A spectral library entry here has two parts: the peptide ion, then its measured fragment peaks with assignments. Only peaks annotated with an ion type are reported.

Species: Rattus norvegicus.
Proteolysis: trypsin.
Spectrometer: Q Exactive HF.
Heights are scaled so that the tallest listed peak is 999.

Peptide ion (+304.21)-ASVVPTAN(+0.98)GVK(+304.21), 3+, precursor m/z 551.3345
991.575; 88 (y7) | 973.564; 48 (y7-H2O) | 894.522; 70 (y6) | 793.475; 139 (y5) | 722.437; 219 (y4) | 661.421; 999 (b4)
633.426; 91 (a4) | 607.410; 268 (y3) | 562.352; 799 (b3) | 544.342; 111 (b3-H2O) | 534.357; 142 (a3) | 463.284; 270 (b2)
451.320; 742 (y1) | 445.273; 42 (b2-H2O) | 442.194; 52 (int PTAN(+0.98)G) | 385.172; 141 (int PTAN(+0.98)) | 376.252; 85 (b1) | 305.215; 70 (tag ion)
270.145; 30 (int PTA) | 252.135; 76 (int PTA-H2O) | 199.108; 104 (int PT) | 181.097; 149 (int PT-H2O) | 171.113; 128 (int PT-CO)
Match confidence: confident

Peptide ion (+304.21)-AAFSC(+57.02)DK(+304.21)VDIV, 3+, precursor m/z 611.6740
1602.846; 868 (b9) | 1487.822; 147 (b8) | 1459.823; 117 (a8) | 1388.750; 908 (b7) | 1370.740; 115 (b7-H2O) | 956.448; 239 (b6)
938.437; 88 (b6-H2O) | 762.433; 330 (int DK(+304.21)VD) | 708.368; 281 (int C(+57.02)DK(+304.21)) | 681.389; 539 (b4) | 663.380; 322 (b4-H2O) | 647.406; 290 (int DK(+304.21)V)
594.358; 999 (b3) | 566.364; 128 (a3) | 548.338; 217 (int DK(+304.21)) | 447.289; 887 (b2) | 376.252; 281 (b1) | 363.097; 90 (int SC(+57.02)D)
305.215; 498 (tag ion) | 276.065; 123 (int C(+57.02)D) | 231.171; 126 (y2) | 229.119; 100 (int DI) | 201.124; 341 (int DI-CO) | 120.081; 683 (F immonium)
Match confidence: confident

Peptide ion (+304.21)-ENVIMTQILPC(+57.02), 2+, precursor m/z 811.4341
1346.768; 30 (b9) | 1233.683; 147 (b8) | 1205.689; 24 (a8) | 1120.599; 300 (b7) | 1102.588; 125 (b7-H2O) | 1092.604; 48 (a7)
992.540; 202 (b6) | 974.530; 177 (b6-H2O) | 891.492; 393 (b5) | 863.498; 18 (a5) | 760.452; 910 (b4) | 732.457; 39 (a4)
647.368; 691 (b3) | 619.373; 80 (a3) | 548.300; 124 (b2) | 434.257; 50 (b1) | 389.185; 65 (y3) | 361.154; 38 (int MTQ)
343.197; 14 (int TQI) | 343.143; 26 (int MTQ-H2O) | 276.101; 999 (y2) | 233.095; 29 (int MT) | 230.113; 86 (int TQ) | 215.085; 45 (int MT-H2O)
211.144; 15 (int LP) | 179.048; 280 (y1)
Match confidence: confident

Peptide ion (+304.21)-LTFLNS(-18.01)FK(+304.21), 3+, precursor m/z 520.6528
893.540; 64 (b5) | 781.453; 210 (y4) | 779.499; 158 (b4) | 764.425; 39 (y4-NH3) | 751.502; 45 (a4) | 666.414; 986 (b3)
648.404; 290 (b3-H2O) | 638.420; 310 (a3) | 598.388; 161 (y2) | 501.336; 320 (b2-H2O) | 491.351; 55 (a2) | 451.320; 885 (y1)
418.299; 443 (b1) | 390.304; 124 (a1) | 305.215; 254 (tag ion) | 217.097; 58 (int S(-18.01)F) | 189.102; 82 (int S(-18.01)F-CO) | 120.081; 999 (F immonium)
Match confidence: probable

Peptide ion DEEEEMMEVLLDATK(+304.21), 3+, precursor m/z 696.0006
1122.398; 117 (b9) | 1023.329; 336 (b8) | 1005.317; 85 (b8-H2O) | 964.600; 106 (y6) | 946.590; 97 (y6-H2O) | 894.286; 227 (b7)
851.516; 298 (y5) | 833.506; 178 (y5-H2O) | 763.245; 343 (b6) | 745.236; 77 (b6-H2O) | 738.432; 841 (y4) | 720.422; 287 (y4-H2O)
632.205; 322 (b5) | 623.405; 519 (y3) | 614.194; 93 (b5-H2O) | 605.395; 166 (y3-H2O) | 552.368; 999 (y2) | 521.174; 74 (int EEMM)
503.163; 186 (b4) | 451.320; 866 (y1) | 392.131; 138 (int EMM) | 390.133; 76 (int EEM) | 388.136; 128 (int EEE) | 374.120; 233 (b3)
370.125; 103 (int EEE-H2O) | 360.159; 139 (int MEV) | 342.203; 178 (int EVL) | 261.091; 233 (int EM) | 259.093; 203 (int EE) | 245.077; 440 (b2)
241.082; 138 (int EE-H2O) | 229.118; 201 (int EV) | 217.082; 416 (a2) | 201.124; 76 (int EV-CO)
Match confidence: confident